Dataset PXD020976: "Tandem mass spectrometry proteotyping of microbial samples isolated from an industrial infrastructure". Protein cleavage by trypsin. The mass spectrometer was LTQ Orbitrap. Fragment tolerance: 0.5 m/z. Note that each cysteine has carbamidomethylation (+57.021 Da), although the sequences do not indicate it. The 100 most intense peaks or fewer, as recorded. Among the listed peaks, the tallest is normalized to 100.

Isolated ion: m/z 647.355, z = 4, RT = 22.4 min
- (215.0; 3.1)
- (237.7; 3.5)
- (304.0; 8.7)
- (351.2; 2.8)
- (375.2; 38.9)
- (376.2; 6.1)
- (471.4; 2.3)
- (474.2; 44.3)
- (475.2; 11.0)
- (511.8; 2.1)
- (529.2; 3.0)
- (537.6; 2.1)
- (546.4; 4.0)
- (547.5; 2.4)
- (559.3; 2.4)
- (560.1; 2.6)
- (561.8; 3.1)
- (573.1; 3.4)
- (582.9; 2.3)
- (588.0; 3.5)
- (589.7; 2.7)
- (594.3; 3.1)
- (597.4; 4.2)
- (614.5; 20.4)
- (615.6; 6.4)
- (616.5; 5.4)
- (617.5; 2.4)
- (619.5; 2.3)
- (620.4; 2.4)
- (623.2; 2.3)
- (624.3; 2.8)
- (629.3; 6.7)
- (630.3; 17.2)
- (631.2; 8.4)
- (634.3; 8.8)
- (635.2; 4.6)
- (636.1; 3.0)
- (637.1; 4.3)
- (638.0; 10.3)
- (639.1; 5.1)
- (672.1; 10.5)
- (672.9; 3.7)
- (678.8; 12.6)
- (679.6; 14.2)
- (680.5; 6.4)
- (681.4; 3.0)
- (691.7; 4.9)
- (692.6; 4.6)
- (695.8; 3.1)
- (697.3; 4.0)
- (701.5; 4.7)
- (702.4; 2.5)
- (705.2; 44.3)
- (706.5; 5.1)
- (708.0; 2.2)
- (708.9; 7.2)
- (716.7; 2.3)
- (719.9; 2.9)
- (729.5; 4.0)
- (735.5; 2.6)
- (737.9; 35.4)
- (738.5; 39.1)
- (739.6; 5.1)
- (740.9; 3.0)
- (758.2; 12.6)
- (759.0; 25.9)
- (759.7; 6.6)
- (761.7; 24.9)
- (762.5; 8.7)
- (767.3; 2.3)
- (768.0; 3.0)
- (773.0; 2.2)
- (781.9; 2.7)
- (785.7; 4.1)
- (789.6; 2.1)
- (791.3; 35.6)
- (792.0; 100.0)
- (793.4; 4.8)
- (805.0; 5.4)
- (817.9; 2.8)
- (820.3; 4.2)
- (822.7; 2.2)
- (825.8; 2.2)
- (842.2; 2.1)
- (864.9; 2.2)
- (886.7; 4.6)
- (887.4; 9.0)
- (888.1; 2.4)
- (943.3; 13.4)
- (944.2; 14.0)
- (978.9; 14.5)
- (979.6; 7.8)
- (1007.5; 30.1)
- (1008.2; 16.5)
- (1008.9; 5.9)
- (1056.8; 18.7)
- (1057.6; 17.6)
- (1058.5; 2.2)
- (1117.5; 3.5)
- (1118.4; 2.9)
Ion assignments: y2+ (304.0), y3+ (375.2), y4+ (474.2), y6+ (630.3), y7+ (701.5), y10+ (1057.6), y12++ (614.5), y13++ (678.8), b2+ (215.0), b11+ (1117.5), b17++ (887.4), b18++ (943.3), b19++ (978.9), b20++ (1007.5), b21++ (1056.8), b21+++ (705.2), b22+++ (738.5), y3+ iso1 (376.2), y4+ iso1 (475.2), y6+ iso1 (631.2), y7+ iso1 (702.4), y10+ iso1 (1058.5), b11+ iso1 (1118.4)
Match: TLVSIESGSKDIEGLDKIAGVVAER
Reliability: high, 99%
Other candidates: n/a
PTMs: none | Calculated mass: 2585.3912 Da | Intensity explained: 41% | Backbone bonds with an ion: 12 of 24 | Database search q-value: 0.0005 | Protein: Carboxypeptidase G2 (cpg2_2, A0A2P4RFL5) | Residues the ladder does not order: T1-L2, V3-D11, G14-L15, D16-K17, E24-R25